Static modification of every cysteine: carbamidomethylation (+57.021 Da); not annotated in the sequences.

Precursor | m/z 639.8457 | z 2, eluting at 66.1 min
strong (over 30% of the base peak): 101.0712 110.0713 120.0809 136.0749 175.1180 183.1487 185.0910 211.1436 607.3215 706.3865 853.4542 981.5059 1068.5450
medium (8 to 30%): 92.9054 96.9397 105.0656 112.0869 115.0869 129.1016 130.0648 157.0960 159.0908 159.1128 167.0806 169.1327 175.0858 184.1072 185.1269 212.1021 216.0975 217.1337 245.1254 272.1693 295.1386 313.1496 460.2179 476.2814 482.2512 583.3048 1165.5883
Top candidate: LPSQFVMTLSR
Chance of being right: 0.99
PTMs: none
Molecular formula: C57H95N15O16S
Theoretical neutral mass: 1277.6802 Da
Share of listed intensity explained: 72%
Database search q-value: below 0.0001
Species: Nitrospira moscoviensis
Peak identities:
- 853.4542: y7
- 1068.5450: y9
- 607.3215: y5
- 706.3865: y6
- 175.1180: y1
- 183.1487: a2
- 120.0809: imm(F)
- 185.0910: PS internal
- 101.0712: imm(Q)
- 981.5059: y8
- 211.1436: b2
- 216.0975: SQ internal
- 157.0960: PS-CO internal
- 313.1496: PSQ internal
- 476.2814: y4
- 295.1386: PSQ-H2O internal
- 482.2512: y8-H2O++
- 1165.5883: y10
- 245.1254: y2-NH3
- 583.3048: y10++
- 112.0869: imm(R-NH3)
- 167.0806: PS-H2O internal
- 460.2179: PSQF internal

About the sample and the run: The sample was prepared from Nitrospira moscoviensis. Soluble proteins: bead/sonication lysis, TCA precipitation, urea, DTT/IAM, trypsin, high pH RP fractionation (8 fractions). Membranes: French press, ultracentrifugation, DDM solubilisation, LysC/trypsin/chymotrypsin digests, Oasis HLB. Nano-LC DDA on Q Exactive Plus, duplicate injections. Sample conditions: run type: fraction series; strain: M-1; genome: NZ_CP011801.1; material: cells; medium: NOB mineral salts medium with nitrite; setting: membrane bioreactor, steady state; extract: soluble protein fraction, high pH reversed-phase fractionated; fraction: high pH fraction 8. Proteins were cut into peptides with trypsin.